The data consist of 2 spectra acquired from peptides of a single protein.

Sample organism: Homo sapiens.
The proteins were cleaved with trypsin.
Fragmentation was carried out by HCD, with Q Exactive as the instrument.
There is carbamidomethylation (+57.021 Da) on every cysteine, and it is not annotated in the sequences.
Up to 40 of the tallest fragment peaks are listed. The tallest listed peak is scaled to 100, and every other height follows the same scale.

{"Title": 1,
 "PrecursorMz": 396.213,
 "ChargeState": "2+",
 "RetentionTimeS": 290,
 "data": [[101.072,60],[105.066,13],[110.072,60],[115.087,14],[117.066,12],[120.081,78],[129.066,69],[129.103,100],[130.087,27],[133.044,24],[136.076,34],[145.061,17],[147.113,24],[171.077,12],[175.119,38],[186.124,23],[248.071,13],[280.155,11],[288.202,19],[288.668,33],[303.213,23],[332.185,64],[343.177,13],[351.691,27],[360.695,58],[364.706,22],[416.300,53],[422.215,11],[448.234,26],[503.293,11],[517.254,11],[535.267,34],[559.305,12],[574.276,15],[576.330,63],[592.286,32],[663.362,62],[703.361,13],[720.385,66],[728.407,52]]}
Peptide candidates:
- AGSCLRK [confident]
What each peak is: 101.072 [a2] | 117.066 [internal GS-CO] | 129.066 [b2] | 129.103 [y1-H2O] | 130.087 [y1-NH3] | 133.044 [Imm-C(cam)] | 145.061 [internal GS] | 147.113 [y1] | 248.071 [internal SC] | 280.155 [y4-NH3++] | 288.668 [y4++] | 303.213 [y2] | 332.185 [y5++] | 351.691 [y6-H2O++] | 360.695 [y6++] | 416.300 [y3] | 517.254 [internal SCLR] | 559.305 [y4-NH3] | 576.330 [y4] | 663.362 [y5] | 703.361 [y6-NH3] | 720.385 [y6]

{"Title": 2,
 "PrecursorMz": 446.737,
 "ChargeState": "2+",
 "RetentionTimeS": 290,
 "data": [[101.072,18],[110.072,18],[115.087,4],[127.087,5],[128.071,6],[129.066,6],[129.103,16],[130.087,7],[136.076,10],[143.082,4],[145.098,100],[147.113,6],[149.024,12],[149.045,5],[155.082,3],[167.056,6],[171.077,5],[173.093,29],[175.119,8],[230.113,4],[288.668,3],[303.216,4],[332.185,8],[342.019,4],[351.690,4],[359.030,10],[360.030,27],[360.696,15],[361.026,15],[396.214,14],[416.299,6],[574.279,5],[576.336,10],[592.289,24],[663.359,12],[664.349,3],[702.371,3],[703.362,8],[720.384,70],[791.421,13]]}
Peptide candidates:
- TAGSCLRK [confident]
What each peak is: 101.072 [internal AG-CO] | 129.066 [internal AG] | 129.103 [y1-H2O] | 130.087 [y1-NH3] | 145.098 [a2] | 147.113 [y1] | 155.082 [b2-H2O] | 173.093 [b2] | 230.113 [b3] | 288.668 [y4++] | 303.216 [y2] | 332.185 [y5++] | 351.690 [y6-H2O++] | 360.696 [y6++] | 396.214 [y7++] | 416.299 [y3] | 576.336 [y4] | 663.359 [y5] | 702.371 [y6-H2O] | 703.362 [y6-NH3] | 720.384 [y6] | 791.421 [y7]

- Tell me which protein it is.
  Collagen alpha-1(IV) chain (COL4A1, P02462).